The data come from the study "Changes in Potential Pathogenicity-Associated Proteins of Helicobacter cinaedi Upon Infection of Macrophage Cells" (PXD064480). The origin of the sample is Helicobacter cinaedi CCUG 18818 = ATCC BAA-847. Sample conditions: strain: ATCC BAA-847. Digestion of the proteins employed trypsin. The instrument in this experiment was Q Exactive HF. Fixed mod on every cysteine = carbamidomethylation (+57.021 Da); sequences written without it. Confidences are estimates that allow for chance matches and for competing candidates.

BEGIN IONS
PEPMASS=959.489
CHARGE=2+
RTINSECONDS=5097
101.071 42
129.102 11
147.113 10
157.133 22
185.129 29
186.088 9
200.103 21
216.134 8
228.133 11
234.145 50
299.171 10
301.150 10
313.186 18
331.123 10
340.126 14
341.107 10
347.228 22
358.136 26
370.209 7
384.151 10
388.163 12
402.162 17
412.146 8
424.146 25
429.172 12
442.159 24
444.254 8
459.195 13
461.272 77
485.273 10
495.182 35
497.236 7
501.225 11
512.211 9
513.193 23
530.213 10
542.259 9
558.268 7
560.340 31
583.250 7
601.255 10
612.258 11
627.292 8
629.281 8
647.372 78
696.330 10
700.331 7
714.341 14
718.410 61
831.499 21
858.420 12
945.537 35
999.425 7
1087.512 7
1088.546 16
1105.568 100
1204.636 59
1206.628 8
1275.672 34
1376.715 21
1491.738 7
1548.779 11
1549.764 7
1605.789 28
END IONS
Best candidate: IAQGGDTAVCNLASVNLSK
Confidence in the match: 0.99
Modified residues: only the fixed ones
Bond coverage: 17 of 18
Precursor neutral mass: 1916.963 Da
Residues the ladder does not order: I1-A2
Fragment ions: 101.071 (immonium Q), 129.102 (y1-H2O), 147.113 (y1), 157.133 (a2), 185.129 (b2), 186.088 (internal QG), 200.103 (internal AQ), 216.134 (y2-H2O), 228.133 (internal NL), 234.145 (y2), 299.171 (internal NLA), 301.150 (internal SVN), 313.186 (b3), 331.123 (internal GGDT), 347.228 (y3), 358.136 (internal QGGD), 370.209 (b4), 388.163 (internal CNL), 461.272 (y4), 542.259 (b6), 560.340 (y5), 647.372 (y6), 696.330 (b8-H2O), 714.341 (b8), 718.410 (y7), 831.499 (y8), 858.420 (y17-H2O++), 945.537 (y9), 1088.546 (y10-NH3), 1105.568 (y10), 1204.636 (y11), 1275.672 (y12), 1376.715 (y13), 1491.738 (y14), 1548.779 (y15), 1605.789 (y16)